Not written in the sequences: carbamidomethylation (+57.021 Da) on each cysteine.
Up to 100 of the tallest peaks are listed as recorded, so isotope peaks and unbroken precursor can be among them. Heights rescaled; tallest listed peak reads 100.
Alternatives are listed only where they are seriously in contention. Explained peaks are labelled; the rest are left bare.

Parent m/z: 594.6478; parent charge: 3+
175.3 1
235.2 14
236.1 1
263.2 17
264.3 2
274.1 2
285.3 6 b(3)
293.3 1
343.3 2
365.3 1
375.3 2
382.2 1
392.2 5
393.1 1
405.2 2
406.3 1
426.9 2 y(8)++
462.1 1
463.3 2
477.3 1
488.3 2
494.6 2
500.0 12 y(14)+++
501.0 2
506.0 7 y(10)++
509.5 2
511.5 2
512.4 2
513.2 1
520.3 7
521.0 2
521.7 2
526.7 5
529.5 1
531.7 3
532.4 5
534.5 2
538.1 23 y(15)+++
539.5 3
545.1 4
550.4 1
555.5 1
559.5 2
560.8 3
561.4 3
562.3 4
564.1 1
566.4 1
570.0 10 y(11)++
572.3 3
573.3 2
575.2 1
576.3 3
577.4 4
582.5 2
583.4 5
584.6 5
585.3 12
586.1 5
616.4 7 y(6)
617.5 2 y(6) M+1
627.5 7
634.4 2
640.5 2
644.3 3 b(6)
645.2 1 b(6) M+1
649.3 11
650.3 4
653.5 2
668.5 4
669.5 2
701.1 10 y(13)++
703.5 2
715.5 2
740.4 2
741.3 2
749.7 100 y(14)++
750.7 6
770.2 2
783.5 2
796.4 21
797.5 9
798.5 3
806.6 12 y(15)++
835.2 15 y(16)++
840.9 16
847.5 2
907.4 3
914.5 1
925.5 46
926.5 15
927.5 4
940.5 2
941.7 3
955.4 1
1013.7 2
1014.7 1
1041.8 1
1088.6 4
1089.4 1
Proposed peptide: LGNPFDQGTHVGAIISR (99%)
Precursor error: -0.3 ppm; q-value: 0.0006; From protein: Betaine-aldehyde dehydrogenase (HNR31_001947, A0A7V9Z738); Protein's organism: Thermaerobacillus caldiproteolyticus; Neutral mass: 1780.922 Da

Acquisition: In terms of species, the sample is from Thermaerobacillus caldiproteolyticus. Sample details: strain: 1A02591; material: culture supernatant (secretome); medium: casein medium (0.3% casein, 0.2% yeast extract, artificial seawater, pH 7.5); time: 12 h growth at 55°C; extract: TCA/acetone precipitated proteins, trypsin digest; genome: JAEILW000000000. Digestion was done with trypsin. Setup: LTQ Orbitrap Elite, CID. Expect fragment mass errors of up to 0.5 m/z.